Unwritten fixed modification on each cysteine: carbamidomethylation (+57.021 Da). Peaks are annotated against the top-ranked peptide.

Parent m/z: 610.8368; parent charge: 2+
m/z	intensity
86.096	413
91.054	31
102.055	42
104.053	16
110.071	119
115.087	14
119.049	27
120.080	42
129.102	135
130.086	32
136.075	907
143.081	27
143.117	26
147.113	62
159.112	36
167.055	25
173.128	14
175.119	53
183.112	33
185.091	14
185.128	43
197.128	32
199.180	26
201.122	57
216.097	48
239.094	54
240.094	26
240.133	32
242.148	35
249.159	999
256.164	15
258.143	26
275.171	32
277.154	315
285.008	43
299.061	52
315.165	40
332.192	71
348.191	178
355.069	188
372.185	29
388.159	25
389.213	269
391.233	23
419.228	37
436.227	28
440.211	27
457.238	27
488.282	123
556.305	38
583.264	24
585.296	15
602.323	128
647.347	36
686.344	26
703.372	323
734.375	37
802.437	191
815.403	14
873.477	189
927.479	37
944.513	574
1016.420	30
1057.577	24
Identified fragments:
mz,ion
147.11,y1
275.17,y2
332.19,y3
389.21,y4
488.28,y5
602.32,y6
703.37,y7
802.44,y8
873.48,y9
944.51,y10
277.15,b2
348.19,b3
419.23,b4
129.10,y1-H2O
130.09,y1-NH3
258.14,y2-NH3
315.17,y3-NH3
372.19,y4-NH3
585.30,y6-NH3
686.34,y7-NH3
927.48,y10-NH3
249.16,a2
391.23,a4
115.09,AA-CO internal
143.08,AA internal
173.13,VT-CO internal
183.11,VT-H2O internal
185.13,IA internal
201.12,VT internal
216.10,TN internal
242.15,AAV internal
256.16,IAA internal
86.10,imm(L/I)
136.08,imm(Y)
Best hit: YIAAVTNVGGQK (0.99)
Modifications: none; Formula: C54H89N15O17; Precursor mass error: +2.4 ppm; Intensity explained: 82%; Bond coverage: 10 of 11; Source protein: MYO1 (MEDL_40383, A0A8S3T0F3); Organism: Mytilus edulis; Measured neutral mass: 1219.659 Da

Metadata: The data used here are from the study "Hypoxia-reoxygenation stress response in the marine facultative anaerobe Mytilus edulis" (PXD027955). Taxonomy: Mytilus edulis. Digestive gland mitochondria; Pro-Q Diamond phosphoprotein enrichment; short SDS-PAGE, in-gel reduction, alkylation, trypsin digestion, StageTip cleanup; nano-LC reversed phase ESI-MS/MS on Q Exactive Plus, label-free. Conditions of this sample: material: digestive gland mitochondria; extract: phosphoprotein enrichment; treatment: normoxic control. Digestion of the proteins employed trypsin.